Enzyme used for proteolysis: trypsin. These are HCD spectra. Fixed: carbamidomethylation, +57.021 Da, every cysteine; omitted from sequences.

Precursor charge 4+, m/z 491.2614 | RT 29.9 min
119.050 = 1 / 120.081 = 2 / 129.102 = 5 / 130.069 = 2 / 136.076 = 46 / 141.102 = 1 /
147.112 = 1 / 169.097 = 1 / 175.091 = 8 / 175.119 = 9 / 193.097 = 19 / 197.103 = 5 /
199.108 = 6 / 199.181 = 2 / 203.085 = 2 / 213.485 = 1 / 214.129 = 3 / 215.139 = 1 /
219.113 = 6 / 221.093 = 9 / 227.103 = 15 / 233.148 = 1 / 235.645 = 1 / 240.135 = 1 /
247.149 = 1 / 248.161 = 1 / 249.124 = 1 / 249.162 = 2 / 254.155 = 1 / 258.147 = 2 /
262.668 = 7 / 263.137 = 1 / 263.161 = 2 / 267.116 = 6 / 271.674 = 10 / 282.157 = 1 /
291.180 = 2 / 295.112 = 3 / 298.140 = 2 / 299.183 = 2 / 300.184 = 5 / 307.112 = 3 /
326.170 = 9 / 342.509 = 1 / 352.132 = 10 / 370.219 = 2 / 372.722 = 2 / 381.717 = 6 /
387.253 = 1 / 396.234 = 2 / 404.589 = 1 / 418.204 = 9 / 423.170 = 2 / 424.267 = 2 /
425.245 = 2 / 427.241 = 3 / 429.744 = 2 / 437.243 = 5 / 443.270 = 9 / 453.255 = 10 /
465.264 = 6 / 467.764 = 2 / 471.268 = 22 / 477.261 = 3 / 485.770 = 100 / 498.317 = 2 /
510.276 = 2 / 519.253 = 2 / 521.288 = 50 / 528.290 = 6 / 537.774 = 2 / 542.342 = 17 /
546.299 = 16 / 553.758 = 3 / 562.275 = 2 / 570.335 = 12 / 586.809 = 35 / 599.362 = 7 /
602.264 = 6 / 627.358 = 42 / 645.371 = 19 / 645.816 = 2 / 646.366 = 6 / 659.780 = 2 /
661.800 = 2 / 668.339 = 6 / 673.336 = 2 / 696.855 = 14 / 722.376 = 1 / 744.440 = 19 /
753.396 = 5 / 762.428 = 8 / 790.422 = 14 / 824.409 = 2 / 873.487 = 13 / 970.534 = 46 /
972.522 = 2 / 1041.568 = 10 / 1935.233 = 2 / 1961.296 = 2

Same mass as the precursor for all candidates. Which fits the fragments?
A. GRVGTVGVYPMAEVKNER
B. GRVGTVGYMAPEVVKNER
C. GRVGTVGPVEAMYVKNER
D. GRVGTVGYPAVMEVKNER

Option B: GRVGTVGYMAPEVVKNER. Tally of matched b and y ions: 12 for A, 21 for B, 11 for C and 13 for D.

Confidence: almost certain
Matched peaks: 136.076 immonium Y; 141.102 AP-CO internal; 169.097 AP internal; 175.091 MA-CO internal; 175.119 y1; 193.097 GY-CO internal; 197.103 b2-NH3; 199.108 PE-CO internal; 203.085 MA internal; 214.129 b2; 221.093 GY internal; 227.103 PE internal; 240.135 VGT-H2O internal; 258.147 VGT internal; 267.116 YM-CO internal; 295.112 YM internal; 298.140 APE internal; 326.170 PEV internal; 352.132 GYM internal; 370.219 b4; 372.722 y6²⁺; 418.204 y3; 423.170 GYMA internal; 437.243 y7²⁺; 443.270 a5; 453.255 b5-H2O; 471.268 b5; 477.261 y8-NH3²⁺; 485.770 y8²⁺; 521.288 y9²⁺; 528.290 y4-H2O; 542.342 a6; 546.299 y4; 570.335 b6; 586.809 y10²⁺; 599.362 a7; 627.358 b7; 645.371 y5; 668.339 y11²⁺; 696.855 y12²⁺; 744.440 y6; 762.428 a8; 790.422 b8; 873.487 y7; 970.534 y8; 1041.568 y9